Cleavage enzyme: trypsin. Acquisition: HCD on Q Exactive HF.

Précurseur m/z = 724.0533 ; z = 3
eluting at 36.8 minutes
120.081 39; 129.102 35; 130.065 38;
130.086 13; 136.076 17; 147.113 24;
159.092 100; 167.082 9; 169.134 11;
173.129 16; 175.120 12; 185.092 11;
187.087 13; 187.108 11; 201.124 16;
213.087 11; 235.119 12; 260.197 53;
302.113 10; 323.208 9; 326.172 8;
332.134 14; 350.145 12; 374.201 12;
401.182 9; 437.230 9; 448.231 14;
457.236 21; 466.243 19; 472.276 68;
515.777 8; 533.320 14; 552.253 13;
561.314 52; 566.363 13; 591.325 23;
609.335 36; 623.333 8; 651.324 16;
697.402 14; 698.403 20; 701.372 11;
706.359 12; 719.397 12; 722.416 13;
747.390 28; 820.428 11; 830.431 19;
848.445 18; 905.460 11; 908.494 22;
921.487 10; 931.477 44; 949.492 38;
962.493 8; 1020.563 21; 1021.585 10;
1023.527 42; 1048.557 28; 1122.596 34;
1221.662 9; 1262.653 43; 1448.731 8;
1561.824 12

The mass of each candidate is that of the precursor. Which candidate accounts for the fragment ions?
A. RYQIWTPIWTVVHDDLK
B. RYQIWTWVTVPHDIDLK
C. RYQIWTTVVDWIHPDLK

RYQIWTTVVDWIHPDLK, option C. Matched b and y ion counts: 7 for A, 7 for B and 19 for C.

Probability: 99%
Assignments:
| m/z | ion |
|---|---|
| 147.113 | y1 |
| 260.197 | y2 |
| 472.276 | y4 |
| 609.335 | y5 |
| 722.416 | y6 |
| 908.494 | y7 |
| 1023.527 | y8 |
| 1122.596 | y9 |
| 1221.662 | y10 |
| 448.231 | b3 |
| 561.314 | b4 |
| 747.390 | b5 |
| 374.201 | b5++ |
| 848.445 | b6 |
| 949.492 | b7 |
| 1048.557 | b8 |
| 1262.653 | b10 |
| 1448.731 | b11 |
| 1561.824 | b12 |
| 129.102 | y1-H2O |
| 130.086 | y1-NH3 |
| 591.325 | y5-H2O |
| 830.431 | b6-H2O |
| 931.477 | b7-H2O |
| 466.243 | b7-H2O++ |
| 515.777 | b8-H2O++ |
| 533.320 | a4 |
| 719.397 | a5 |
| 1020.563 | a8 |
| 173.129 | TV-CO internal |
| 185.092 | PD-CO internal |
| 201.124 | TV internal |
| 213.087 | PD internal |
| 235.119 | HP internal |
| 302.113 | DW internal |
| 326.172 | PDL internal |
| 350.145 | HPD internal |
| 401.182 | VDW internal |
| 437.230 | WIH internal |
| 552.253 | DWIH internal |
| 136.076 | immonium Y |
| 159.092 | immonium W |